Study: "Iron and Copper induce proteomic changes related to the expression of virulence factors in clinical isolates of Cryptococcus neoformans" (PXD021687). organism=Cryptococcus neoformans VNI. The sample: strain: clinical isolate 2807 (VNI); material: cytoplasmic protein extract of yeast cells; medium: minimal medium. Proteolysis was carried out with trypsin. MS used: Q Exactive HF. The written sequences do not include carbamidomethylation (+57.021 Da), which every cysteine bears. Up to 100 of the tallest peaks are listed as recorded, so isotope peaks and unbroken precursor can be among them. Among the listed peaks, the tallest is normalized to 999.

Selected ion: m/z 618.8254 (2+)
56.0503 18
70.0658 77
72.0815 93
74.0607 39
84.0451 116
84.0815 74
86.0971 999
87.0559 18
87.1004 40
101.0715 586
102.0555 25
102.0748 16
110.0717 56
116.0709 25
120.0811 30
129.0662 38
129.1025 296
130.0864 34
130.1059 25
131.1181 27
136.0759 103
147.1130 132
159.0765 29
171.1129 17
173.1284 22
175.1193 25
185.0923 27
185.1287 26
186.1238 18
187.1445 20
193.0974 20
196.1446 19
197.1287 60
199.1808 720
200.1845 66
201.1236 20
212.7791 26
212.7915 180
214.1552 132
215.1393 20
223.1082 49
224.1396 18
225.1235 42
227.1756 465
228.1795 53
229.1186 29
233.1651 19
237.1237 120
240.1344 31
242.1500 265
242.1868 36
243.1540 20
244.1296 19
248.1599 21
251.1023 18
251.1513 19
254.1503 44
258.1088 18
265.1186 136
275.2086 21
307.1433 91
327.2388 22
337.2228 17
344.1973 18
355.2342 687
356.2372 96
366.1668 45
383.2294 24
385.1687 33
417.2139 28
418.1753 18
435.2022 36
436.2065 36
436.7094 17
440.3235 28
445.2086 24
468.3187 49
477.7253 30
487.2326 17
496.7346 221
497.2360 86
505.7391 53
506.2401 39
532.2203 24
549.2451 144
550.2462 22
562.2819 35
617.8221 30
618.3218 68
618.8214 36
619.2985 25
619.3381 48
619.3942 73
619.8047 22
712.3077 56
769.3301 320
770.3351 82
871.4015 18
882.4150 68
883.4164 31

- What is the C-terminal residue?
  The residue is lysine (K).

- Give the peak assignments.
  147.1130  y(1) +K
307.1433  y(2) +C
435.2022  y(3) +Q
549.2451  y(4) +N
712.3077  y(5) +Y
769.3301  y(6) +G
385.1687  y(6)^2
882.4150  y(7) +I
505.7391  y(8)^2 +Q
562.2819  y(9)^2 +L
227.1756  b(2) +IL
355.2342  b(3) +Q
468.3187  b(4) +I
129.1025  y(1)-H2O
130.0864  y(1)-NH3
418.1753  y(3)-NH3
532.2203  y(4)-NH3
337.2228  b(3)-H2O
199.1808  a(2)
327.2388  a(3)
440.3235  a(4)
618.8214  p^2
171.1129  int IG
214.1552  int LQ-CO
242.1500  int LQ
84.0451  Q-NH3 immonium
84.0815  K-NH3 immonium
86.0971  L/I immonium
87.0559  N immonium
101.0715  Q immonium
136.0759  Y immonium
87.1004  L/I immonium M+1
102.0748  Q immonium M+1
130.1059  y(1)-H2O M+1
200.1845  a(2) M+1
228.1795  b(2) M+1
243.1540  int LQ M+1
356.2372  b(3) M+1
506.2401  y(8)^2 M+1
550.2462  y(4) M+1
770.3351  y(6) M+1
883.4164  y(7) M+1

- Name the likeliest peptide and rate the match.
  ILQIGYNQCK
P(correct): 0.99
Other candidates: none

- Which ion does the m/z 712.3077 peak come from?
  The peak at m/z 712.3077 is assigned to y(5), which represents the last 5 residues (YNQCK), charge 1+.

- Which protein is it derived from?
  RAN protein binding protein (CNAG_03722, J9VGF1), residues 95 to 104.